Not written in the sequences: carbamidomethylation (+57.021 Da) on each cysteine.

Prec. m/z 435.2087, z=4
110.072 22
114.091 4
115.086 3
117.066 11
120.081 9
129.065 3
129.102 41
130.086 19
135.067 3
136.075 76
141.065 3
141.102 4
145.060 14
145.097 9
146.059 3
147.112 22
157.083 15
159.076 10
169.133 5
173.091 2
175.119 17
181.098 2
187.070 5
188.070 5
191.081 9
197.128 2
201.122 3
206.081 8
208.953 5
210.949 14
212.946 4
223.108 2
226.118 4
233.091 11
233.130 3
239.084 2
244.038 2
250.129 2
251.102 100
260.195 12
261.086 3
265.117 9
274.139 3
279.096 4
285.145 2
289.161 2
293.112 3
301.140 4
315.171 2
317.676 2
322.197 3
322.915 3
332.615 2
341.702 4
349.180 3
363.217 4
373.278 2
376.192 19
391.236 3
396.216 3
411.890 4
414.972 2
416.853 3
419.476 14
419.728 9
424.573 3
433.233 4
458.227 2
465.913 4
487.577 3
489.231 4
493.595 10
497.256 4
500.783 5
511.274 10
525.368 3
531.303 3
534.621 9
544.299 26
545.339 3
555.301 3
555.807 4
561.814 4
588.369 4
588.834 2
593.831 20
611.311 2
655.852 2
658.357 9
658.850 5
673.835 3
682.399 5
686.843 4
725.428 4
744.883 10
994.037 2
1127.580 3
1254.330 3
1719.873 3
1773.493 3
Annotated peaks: 147.112 -> y1 +K; 260.195 -> y2 +L; 373.278 -> y3 +I; 588.369 -> y5 +SQ; 725.428 -> y6 +H; 363.217 -> y6²⁺; 396.216 -> y10³⁺; 686.843 -> y12²⁺ +GE; 458.227 -> y12³⁺; 279.096 -> b2 +DY; 129.102 -> y1-H2O; 130.086 -> y1-NH3; 261.086 -> b2-H2O; 251.102 -> a2; 110.072 -> Imm-H; 136.075 -> Imm-Y
Best candidate: DYSGEM(ox)EGKHSQILK
Probability correct: 99%
Mods: oxidation on M6
Chemical formula: C73H116N20O27S
Mass error: +1.0 ppm
Explained intensity: 41%
Bond coverage: 8 of 14
Neutral mass: 1736.806 Da

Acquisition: The biological material was derived from Homo sapiens. Note that fragmentation was by HCD.